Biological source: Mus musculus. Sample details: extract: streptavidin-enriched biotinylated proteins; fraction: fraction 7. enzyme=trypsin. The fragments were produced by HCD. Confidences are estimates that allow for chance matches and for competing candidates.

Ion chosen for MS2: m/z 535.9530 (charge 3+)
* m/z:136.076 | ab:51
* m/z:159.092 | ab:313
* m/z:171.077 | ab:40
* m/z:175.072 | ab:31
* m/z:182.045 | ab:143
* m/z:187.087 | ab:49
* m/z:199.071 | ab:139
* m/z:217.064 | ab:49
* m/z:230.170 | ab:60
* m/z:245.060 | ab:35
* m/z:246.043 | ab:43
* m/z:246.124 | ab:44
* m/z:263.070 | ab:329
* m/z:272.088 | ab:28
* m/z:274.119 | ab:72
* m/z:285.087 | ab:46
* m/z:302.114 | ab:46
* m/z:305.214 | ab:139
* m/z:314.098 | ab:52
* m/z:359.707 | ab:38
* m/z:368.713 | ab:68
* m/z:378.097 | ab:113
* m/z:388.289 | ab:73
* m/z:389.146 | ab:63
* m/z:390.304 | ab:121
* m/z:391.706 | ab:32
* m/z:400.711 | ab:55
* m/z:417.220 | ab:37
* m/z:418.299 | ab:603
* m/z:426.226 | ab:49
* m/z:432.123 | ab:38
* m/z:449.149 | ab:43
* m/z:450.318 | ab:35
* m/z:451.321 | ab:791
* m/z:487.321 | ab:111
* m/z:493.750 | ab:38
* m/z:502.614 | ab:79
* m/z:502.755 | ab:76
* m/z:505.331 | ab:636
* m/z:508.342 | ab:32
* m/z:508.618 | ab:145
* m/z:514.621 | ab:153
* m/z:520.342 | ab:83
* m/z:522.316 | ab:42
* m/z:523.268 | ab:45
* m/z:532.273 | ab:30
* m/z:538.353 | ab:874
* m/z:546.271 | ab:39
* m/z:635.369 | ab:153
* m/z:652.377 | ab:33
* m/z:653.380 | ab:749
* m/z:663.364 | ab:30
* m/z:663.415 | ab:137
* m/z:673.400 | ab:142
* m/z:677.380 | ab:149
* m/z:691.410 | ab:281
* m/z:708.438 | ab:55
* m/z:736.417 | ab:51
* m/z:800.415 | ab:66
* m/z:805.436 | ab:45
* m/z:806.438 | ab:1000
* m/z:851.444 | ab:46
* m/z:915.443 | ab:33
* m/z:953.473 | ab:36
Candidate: [TMTpro]-ISWDM[Oxidation]DSK[TMTpro] (confidence 99%)
Modified residues: a TMTpro tag on the N-terminus, oxidation on M5 and a TMTpro tag on K8
Formula: C58[13C]14H114N12[15N]4O22S
Mass error: +0.4 ppm
Explained intensity: 80%
Backbone bonds with an ion: 7 of 7
Neutral mass: 1604.837 Da
Order not shown by the fragments: none
Interpreted peaks: {"y1": 451.321, "y2": 538.353, "y3": 653.380, "y4": 800.415, "y4(2+)": 400.711, "y5": 915.443, "b1": 418.299, "b2": 505.331, "b3": 691.410, "b4": 806.438, "b5": 953.473, "y2-H2O": 520.342, "y3-H2O": 635.369, "y4-CH4SO": 736.417, "y4-CH4SO(2+)": 368.713, "y4-H2O(2+)": 391.706, "y5-CH4SO": 851.444, "b2-H2O": 487.321, "b3-H2O": 673.400, "a1": 390.304, "a3": 663.415, "precursor-CH4SO(3+)": 514.621, "internal SW-CO": 246.124, "internal DM[Oxidation]": 263.070, "internal SW": 274.119, "internal WD": 302.114, "internal DM[Oxidation]D": 378.097, "internal SWD": 389.146, "internal WDM[Oxidation]": 449.149, "Imm-W": 159.092, "whole tag": 305.214}